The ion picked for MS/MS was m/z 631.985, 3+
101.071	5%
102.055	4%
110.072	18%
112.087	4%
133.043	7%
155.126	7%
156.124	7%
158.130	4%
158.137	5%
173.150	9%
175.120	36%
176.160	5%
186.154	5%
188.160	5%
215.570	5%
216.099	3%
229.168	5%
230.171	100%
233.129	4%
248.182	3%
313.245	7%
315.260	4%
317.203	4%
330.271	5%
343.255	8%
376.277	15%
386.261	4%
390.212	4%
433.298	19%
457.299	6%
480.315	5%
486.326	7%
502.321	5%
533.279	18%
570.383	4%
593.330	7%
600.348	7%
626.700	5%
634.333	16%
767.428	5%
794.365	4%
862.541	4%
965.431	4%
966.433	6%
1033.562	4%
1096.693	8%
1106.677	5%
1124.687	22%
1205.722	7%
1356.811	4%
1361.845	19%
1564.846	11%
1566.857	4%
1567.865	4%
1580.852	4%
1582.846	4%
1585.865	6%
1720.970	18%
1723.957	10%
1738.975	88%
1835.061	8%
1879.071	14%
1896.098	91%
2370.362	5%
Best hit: AGSDGAK[TMT6plex]IGNC[Carbamidomethyl]PFSQR (0.70); or other (0.30)
Precursor neutral mass: 1892.933 Da
What each peak is: 230.17: intact tag, 175.12: y1, 634.33: y5, 133.04: immonium C(cam), 101.07: a2, 965.43: y8, 794.37: y6, 112.09: immonium R-17, 390.21: y3, 216.10: b3

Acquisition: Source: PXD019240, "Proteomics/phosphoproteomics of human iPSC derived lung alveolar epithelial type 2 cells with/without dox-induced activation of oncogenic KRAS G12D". Biological source: Homo sapiens. Experimental condition: strain: iPSC line with NKX2-1 GFP and SFTPC tdTomato reporters; material: iPSC-derived alveolar epithelial type 2 cells; genotype: doxycycline-inducible KRAS G12D in AAVS1; extract: whole proteome; tmt mix: doxycycline vs vehicle. The sample was digested using trypsin. Mass spectrometer: Q Exactive HF-X. Multiply charged fragments may be listed at their singly charged m/z, since the data were charge-deconvoluted.